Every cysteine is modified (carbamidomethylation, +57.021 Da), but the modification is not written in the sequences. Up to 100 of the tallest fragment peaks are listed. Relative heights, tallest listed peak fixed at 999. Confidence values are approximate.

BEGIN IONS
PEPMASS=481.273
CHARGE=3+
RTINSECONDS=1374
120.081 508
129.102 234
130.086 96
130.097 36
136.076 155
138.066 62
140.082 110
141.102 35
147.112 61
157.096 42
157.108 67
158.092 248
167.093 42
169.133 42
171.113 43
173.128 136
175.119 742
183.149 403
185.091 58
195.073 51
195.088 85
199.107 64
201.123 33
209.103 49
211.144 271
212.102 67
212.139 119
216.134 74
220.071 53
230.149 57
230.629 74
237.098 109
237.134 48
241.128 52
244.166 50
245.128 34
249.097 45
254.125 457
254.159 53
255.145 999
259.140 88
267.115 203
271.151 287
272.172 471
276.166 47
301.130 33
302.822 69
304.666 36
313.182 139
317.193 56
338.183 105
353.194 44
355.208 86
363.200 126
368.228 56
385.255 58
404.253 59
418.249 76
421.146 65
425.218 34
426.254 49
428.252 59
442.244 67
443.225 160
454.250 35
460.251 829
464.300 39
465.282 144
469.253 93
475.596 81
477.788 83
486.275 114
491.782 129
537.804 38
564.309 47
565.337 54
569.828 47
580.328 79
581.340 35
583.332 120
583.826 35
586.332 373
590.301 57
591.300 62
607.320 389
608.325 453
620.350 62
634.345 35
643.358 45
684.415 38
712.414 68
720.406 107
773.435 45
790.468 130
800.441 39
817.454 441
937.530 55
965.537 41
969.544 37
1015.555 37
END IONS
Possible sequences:
1) NRPTRPIFPSTR (prob. 99%)
Formula: C63H104N22O17 | Calculated mass: 1440.7950 Da | Cleavages seen: 10 of 11 | Protein match: Glycosyltransferase (PMI2517, B4EXB6) | Residues: 130-141 | Species: Proteus mirabilis | Precursor neutral mass: 1440.797 Da | Order not fixed by the main ion series: N1-R2
Annotated peaks: y4 at 460.251; y1 at 175.119; immonium F at 120.081; b2-NH3 at 254.125; b5-NH3 at 608.325; y7 at 817.454; int PI-CO at 183.149; y5 at 607.320; y10^2+ at 586.332; b2 at 271.151; int PI at 211.144; y1-NH3 at 158.092; y4-NH3 at 443.225; b5^2+ at 313.182; b8^2+ at 491.782; y3 at 363.200; y6 at 720.406; b4 at 469.253; y2-NH3 at 259.140; int RPT at 355.208; precursor-NH3^3+ at 475.596; b7^2+ at 418.249; y4^2+ at 230.629; int PTRPIF at 712.414; y1-H2O at 157.108; y4-H2O at 442.244; int PT at 199.107; int PS at 185.091; y5-NH3 at 590.301; int RP at 254.159; y2 at 276.166; b6-NH3^2+ at 353.194; int PT-CO at 171.113; int PS-CO at 157.096; b8-NH3 at 965.537; y7-NH3 at 800.441; y9^2+ at 537.804; b5-NH3^2+ at 304.666; b11^2+ at 634.345; b10^2+ at 583.826; int FP at 245.128

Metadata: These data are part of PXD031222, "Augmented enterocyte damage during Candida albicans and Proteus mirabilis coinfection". Organisms in this study: Candida albicans and Proteus mirabilis HI4320. Cleavage enzyme: trypsin. The instrument was Q Exactive HF.